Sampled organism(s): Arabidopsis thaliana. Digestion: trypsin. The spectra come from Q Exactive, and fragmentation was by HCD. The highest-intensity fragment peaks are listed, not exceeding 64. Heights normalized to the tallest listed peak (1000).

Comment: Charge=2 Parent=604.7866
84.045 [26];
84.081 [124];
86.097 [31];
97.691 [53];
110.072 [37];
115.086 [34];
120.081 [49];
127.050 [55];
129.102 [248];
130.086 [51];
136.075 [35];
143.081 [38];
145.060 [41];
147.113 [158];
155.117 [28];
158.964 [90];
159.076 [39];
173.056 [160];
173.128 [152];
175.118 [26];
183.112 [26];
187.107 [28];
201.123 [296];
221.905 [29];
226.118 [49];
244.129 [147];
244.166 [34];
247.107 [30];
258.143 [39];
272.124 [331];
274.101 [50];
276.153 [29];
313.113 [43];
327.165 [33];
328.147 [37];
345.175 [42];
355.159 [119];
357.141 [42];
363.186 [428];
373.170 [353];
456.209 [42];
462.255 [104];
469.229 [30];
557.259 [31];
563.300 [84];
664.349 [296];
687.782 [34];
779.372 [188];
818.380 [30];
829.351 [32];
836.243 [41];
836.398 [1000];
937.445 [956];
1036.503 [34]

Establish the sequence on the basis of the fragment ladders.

Precursor record: m/z 604.7866 | charge 2+ | neutral mass 1207.559 Da.

Here is the y series, read from the C-terminus and starting from water plus a proton (19.018):
y1 147.113: +128.095 = K
y2 276.153: +129.040 = E
y3 363.186: +87.033 = S
y4 462.255: +99.069 = V
y5 563.300: +101.045 = T
y6 664.349: +101.049 = T
y7 779.372: +115.023 = D
y8 836.398: +57.026 = G
y9 937.445: +101.047 = T
y10 1036.503: +99.058 = V
From the end of the y ladder to the whole peptide (MH+): 172.06 = a gap consistent with D + G

Stepping through the b ions from the N-terminus, beginning from a proton (1.007):
b2 173.056: +172.049 = a gap consistent with D + G
b3 272.124: +99.068 = V
b4 373.170: +101.046 = T

From these steps alone: [172.049]VTGDTTVSEK.

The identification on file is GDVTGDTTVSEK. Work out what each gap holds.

172.049: GD, 172.048 by calculation
The whole peptide comes to 1207.557 Da, against 1207.559 measured.

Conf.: 99%
Fragment assignments: 147.11 y1, 276.15 y2, 363.19 y3, 462.26 y4, 563.30 y5, 664.35 y6, 779.37 y7, 836.40 y8, 937.45 y9, 469.23 y9(2+), 1036.50 y10, 173.06 b2, 272.12 b3, 373.17 b4, 129.10 y1-18, 130.09 y1-17, 258.14 y2-18, 345.18 y3-18, 818.38 y8-18, 355.16 b4-18, 145.06 a2, 244.13 a3, 159.08 internal TG, 173.13 internal VT-28, 183.11 internal VT-18, 187.11 internal VS, 201.12 internal VT, 274.10 internal TGD, 84.05 imm(E-18), 84.08 imm(K-17)